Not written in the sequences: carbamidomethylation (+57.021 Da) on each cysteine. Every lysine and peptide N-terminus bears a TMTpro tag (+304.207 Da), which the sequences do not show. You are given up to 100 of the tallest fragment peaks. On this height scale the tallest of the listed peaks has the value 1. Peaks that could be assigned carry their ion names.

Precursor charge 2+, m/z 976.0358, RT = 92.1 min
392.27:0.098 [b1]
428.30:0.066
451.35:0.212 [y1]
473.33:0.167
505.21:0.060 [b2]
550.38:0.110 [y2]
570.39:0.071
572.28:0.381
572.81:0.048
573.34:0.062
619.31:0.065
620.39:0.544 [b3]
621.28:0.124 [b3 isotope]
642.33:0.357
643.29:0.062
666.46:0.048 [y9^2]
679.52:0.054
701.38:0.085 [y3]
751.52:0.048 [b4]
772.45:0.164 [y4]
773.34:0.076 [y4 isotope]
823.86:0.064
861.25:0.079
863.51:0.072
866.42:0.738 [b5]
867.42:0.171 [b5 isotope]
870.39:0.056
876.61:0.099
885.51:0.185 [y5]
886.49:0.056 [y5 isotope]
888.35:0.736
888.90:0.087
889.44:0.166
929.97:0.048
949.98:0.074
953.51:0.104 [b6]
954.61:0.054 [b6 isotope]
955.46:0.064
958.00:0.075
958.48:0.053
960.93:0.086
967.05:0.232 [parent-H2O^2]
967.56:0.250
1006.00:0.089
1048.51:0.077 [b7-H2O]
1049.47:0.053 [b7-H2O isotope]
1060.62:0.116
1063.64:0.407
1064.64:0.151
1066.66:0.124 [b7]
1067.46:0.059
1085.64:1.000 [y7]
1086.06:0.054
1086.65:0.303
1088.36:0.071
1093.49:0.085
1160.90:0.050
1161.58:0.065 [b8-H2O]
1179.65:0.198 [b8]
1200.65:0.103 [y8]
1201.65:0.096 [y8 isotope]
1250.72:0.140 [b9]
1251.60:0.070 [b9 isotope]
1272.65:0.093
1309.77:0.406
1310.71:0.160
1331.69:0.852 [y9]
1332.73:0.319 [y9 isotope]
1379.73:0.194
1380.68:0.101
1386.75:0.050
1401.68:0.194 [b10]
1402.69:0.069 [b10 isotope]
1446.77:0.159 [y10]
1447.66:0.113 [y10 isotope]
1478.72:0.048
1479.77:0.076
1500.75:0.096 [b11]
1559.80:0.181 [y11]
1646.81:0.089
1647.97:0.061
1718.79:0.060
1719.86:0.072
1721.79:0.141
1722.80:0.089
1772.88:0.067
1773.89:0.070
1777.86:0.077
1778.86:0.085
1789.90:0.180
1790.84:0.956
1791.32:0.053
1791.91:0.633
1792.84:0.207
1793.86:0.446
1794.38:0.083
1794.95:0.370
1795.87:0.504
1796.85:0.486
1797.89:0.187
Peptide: SLDMDSIIAEVK, carrying a sodium ion in place of a proton (+21.982 Da) at an undetermined site, probability 90%
Protein: Keratin, type II cytoskeletal 8 (KRT8, P05787)
Protein's organism: Homo sapiens

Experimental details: The sample was prepared from Homo sapiens. The sample: material: cultured cells; mixed conditions: mesothelioma patient-derived cell lines 7T, 8T, 13T and healthy primary control cells. Enzyme: trypsin. The instrument in this experiment was Orbitrap Fusion Lumos; ions were fragmented by CID. The fragment scans are low resolution (about ±0.5 m/z).